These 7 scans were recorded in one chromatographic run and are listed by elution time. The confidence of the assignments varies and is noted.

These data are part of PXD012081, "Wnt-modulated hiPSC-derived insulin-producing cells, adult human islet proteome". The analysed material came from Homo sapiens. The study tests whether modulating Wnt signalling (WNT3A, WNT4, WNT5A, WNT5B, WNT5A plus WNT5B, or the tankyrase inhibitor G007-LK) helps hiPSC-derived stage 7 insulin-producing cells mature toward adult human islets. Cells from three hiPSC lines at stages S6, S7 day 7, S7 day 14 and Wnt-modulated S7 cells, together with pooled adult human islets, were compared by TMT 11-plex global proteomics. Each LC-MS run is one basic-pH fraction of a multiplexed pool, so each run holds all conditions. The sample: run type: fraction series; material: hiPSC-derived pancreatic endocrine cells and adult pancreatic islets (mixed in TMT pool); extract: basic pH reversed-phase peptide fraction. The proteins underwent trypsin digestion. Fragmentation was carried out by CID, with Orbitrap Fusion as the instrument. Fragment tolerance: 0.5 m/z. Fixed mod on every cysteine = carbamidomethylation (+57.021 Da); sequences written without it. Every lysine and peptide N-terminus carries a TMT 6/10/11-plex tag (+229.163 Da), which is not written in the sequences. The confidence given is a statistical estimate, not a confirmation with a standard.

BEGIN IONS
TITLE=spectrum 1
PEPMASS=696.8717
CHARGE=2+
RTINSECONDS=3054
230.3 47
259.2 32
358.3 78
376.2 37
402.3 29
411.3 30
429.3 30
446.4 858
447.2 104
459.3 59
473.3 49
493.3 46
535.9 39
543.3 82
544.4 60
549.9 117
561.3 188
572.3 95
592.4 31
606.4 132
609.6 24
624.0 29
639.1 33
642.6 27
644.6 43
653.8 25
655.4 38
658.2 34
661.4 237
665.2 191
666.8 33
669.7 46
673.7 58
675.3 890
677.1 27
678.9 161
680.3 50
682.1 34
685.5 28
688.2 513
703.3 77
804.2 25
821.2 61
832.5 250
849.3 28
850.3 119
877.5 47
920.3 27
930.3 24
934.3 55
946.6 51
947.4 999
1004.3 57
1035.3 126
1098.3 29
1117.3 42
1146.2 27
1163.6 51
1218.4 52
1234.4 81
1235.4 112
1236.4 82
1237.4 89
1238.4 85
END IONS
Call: QTLMEN[Deamidated]GITR
Posterior probability: 99%
Monoisotopic mass: 1391.7282 Da
Bonds covered: 7 of 9
Measured neutral mass: 1391.729 Da
Ions assigned:
  446.4 y(4)
  561.3 y(5)
  411.3 y(7) 2+
  1035.3 y(9)
  358.3 b(1)
  459.3 b(2)
  572.3 b(3)
  703.3 b(4)
  832.5 b(5)
  947.4 b(6)
  1004.3 b(7)
  259.2 y(2)-NH3
  429.3 y(4)-NH3
  543.3 y(5)-H2O
  685.5 b(4)-H2O
  930.3 b(6)-NH3
  675.3 a(4)
  688.2 prec-H2O 2+
  447.2 y(4) isotope

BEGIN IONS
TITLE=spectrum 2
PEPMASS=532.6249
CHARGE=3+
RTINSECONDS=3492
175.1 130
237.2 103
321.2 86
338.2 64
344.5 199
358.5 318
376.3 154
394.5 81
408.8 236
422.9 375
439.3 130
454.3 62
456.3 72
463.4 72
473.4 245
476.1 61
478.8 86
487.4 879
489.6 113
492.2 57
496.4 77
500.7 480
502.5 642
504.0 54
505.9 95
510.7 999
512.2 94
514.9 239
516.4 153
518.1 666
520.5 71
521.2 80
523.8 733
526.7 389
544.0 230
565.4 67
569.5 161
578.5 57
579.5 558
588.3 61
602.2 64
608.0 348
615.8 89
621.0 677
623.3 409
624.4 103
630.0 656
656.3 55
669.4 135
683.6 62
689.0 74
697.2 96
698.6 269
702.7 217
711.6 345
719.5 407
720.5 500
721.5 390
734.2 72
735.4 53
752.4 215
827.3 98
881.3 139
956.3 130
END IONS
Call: SRLEQ[Deamidated]EIATYR
Posterior probability: 99%
Monoisotopic mass: 1594.8518 Da
Bonds covered: 9 of 10
Measured neutral mass: 1594.853 Da
Ions assigned:
  175.1 y(1)
  338.2 y(2)
  439.3 y(3)
  623.3 y(5)
  752.4 y(6)
  881.3 y(7)
  505.9 y(8) 2+
  473.4 b(2)
  237.2 b(2) 2+
  358.5 b(4) 2+
  422.9 b(5) 2+
  487.4 b(6) 2+
  544.0 b(7) 2+
  579.5 b(8) 2+
  630.0 b(9) 2+
  711.6 b(10) 2+
  321.2 y(2)-NH3
  492.2 y(4)-H2O
  456.3 b(2)-NH3
  621.0 b(9)-H2O 2+
  526.7 prec-H2O 3+
  624.4 y(5) isotope

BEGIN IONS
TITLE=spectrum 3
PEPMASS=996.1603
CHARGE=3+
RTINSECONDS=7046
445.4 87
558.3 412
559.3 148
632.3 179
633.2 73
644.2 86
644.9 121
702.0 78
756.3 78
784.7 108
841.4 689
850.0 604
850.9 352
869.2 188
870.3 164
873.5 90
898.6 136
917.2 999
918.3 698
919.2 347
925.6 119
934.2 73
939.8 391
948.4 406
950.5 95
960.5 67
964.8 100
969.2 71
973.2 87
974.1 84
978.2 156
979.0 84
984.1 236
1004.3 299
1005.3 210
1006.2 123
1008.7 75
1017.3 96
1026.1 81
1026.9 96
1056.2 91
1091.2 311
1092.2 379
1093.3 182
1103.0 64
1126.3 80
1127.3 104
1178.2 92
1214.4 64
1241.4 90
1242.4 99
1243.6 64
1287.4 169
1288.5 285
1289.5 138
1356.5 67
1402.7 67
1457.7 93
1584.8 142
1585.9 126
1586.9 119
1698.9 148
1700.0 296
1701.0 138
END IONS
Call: SQLPTLEQDGGTQNPVSSPGMSQ[Deamidated]ELR
Posterior probability: 50%
Lower-ranked matches: SQLPTLEQDGGTQN[Deamidated]PVSSPGMSQELR (10%); something else (40%)
The fragments leave the site open.
Measured neutral mass: 2985.459 Da
Ions assigned for the first candidate:
  1092.2 y(10)
  1288.5 y(12)
  644.9 y(12) 2+
  1402.7 y(13)
  702.0 y(13) 2+
  873.5 y(17) 2+
  558.3 b(3)
  756.3 b(5)
  869.2 b(6)
  1241.4 b(9)
  1584.8 b(13)
  1698.9 b(14)
  850.0 b(14) 2+
  898.6 b(15) 2+
  948.4 b(16) 2+
  1026.1 b(18)-H2O 2+
  1103.0 b(20)-H2O 2+
  559.3 b(3) isotope
  1093.3 y(10) isotope
  1289.5 y(12) isotope
  1585.9 b(13) isotope

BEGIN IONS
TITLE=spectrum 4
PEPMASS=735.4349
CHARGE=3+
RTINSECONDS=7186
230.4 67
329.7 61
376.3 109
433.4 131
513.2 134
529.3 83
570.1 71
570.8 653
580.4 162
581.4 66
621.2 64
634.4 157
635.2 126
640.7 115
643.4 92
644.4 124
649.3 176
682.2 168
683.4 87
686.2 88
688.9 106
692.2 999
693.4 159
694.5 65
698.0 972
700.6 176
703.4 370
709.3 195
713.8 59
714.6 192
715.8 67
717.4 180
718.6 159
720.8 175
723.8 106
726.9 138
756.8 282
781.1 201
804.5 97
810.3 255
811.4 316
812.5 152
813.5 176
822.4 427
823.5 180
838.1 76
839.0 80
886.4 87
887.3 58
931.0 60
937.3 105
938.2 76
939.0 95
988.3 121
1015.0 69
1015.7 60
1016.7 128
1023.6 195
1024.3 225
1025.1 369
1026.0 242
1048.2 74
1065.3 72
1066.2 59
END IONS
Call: VKPLQDQN[Deamidated]ELFGK
Posterior probability: 90%
Lower-ranked matches: VKPLQ[Deamidated]DQNELFGK (5%)
The fragments leave the site open.
Monoisotopic mass: 2203.2821 Da
Bonds covered: 9 of 12
Measured neutral mass: 2203.283 Da
Ions assigned for the first candidate:
  376.3 y(1)
  433.4 y(2)
  580.4 y(3)
  693.4 y(4)
  822.4 y(5)
  939.0 y(12) 2+
  513.2 b(5) 2+
  570.8 b(6) 2+
  634.4 b(7) 2+
  692.2 b(8) 2+
  756.8 b(9) 2+
  813.5 b(10) 2+
  886.4 b(11) 2+
  581.4 y(3) isotope
  694.5 y(4) isotope
  823.5 y(5) isotope

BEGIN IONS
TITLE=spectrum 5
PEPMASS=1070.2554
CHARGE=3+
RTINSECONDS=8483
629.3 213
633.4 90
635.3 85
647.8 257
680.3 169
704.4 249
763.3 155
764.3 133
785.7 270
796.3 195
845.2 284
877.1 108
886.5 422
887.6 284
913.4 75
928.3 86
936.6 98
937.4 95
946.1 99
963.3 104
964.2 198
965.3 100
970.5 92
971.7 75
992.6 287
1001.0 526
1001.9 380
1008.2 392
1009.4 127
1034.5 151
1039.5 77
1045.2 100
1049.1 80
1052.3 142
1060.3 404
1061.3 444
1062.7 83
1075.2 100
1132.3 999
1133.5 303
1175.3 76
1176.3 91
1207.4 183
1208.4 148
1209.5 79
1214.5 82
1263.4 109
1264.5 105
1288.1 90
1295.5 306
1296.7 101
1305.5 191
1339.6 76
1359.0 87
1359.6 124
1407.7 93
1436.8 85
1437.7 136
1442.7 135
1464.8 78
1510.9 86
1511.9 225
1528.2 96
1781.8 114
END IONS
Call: KTPQGPPEIYSDTQFPSLQSTAK isolated at M+1
Posterior probability: 70%
Lower-ranked matches: KTPQ[Deamidated]GPPEIYSDTQFPSLQSTAK (15%); something else (15%)
Measured neutral mass: 3207.744 Da (M+1 peak)
Ions assigned for the first candidate:
  635.3 y(4)
  763.3 y(5)
  963.3 y(7)
  1060.3 y(8)
  1207.4 y(9)
  1436.8 y(11)
  913.4 b(4)
  970.5 b(5)
  886.5 b(12) 2+
  1001.0 b(14) 2+
  1407.7 b(22)-H2O 2+
  1039.5 a(6)
  1208.4 y(9) isotope

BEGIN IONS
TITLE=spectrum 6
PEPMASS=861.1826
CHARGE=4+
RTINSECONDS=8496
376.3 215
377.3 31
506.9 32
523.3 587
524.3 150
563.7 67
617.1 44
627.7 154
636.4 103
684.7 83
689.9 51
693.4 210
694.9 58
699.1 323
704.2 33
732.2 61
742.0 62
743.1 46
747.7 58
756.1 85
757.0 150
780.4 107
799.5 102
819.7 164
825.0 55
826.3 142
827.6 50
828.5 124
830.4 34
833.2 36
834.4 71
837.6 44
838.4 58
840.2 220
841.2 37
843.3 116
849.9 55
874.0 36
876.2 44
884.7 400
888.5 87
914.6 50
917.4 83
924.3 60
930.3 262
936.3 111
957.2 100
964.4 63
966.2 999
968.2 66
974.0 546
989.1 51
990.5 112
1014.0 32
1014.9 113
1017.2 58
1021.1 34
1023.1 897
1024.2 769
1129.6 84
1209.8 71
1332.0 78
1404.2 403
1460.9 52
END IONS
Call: AKPEGALQN[Deamidated]NDGLYDPDCDESGLFK
Posterior probability: 35%
Lower-ranked matches: AKPEGALQNN[Deamidated]DGLYDPDCDESGLFK (35%); AKPEGALQ[Deamidated]NNDGLYDPDCDESGLFK (25%)
The fragments leave the site open.
Measured neutral mass: 3440.701 Da
Ions assigned for the first candidate:
  376.3 y(1)
  523.3 y(2)
  636.4 y(3)
  693.4 y(4)
  780.4 y(5)
  699.1 y(10) 2+
  506.9 b(6) 2+
  627.7 b(8) 2+
  684.7 b(9) 2+
  742.0 b(10) 2+
  799.5 b(11) 2+
  966.2 b(14) 2+
  1129.6 b(17) 2+
  1209.8 b(18) 2+
  957.2 b(14)-H2O 2+
  884.7 b(13) 2+ or b(4)
  1014.9 b(15)-H2O 2+ or b(15)-NH3 2+
  377.3 y(1) isotope
  524.3 y(2) isotope

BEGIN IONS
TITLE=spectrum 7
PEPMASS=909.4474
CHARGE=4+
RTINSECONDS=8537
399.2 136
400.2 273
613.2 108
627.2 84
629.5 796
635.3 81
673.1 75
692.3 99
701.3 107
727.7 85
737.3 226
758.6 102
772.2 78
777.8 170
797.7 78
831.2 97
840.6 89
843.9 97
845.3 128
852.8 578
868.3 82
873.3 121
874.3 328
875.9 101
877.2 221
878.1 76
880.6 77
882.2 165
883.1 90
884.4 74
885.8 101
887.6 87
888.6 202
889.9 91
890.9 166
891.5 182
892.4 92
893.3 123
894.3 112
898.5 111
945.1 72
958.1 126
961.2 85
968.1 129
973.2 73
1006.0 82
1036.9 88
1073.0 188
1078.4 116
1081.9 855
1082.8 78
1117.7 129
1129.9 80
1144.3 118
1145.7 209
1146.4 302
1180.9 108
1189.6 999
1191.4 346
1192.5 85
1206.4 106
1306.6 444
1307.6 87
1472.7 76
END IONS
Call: GIPGFGNTGNISGAPVTYPSAGAQGVNNTASGN[Deamidated]NSR
Posterior probability: 40%
Lower-ranked matches: GIPGFGNTGNISGAPVTYPSAGAQGVNNTASGNN[Deamidated]SR (30%); GIPGFGNTGNISGAPVTYPSAGAQGVN[Deamidated]NTASGNNSR (5%); GIPGFGNTGNISGAPVTYPSAGAQGVNN[Deamidated]TASGNNSR (5%); something else (20%)
The fragments leave the site open.
Measured neutral mass: 3633.760 Da
Ions assigned for the first candidate:
  635.3 y(6)
  1191.4 y(12)
  1081.9 y(22) 2+
  1117.7 y(23) 2+
  1146.4 y(24) 2+
  1189.6 y(25) 2+
  400.2 b(2)
  701.3 b(5)
  758.6 b(6)
  629.5 b(11) 2+
  673.1 b(12) 2+
  1472.7 b(14)
  958.1 b(18)-H2O 2+
  1192.5 y(12) isotope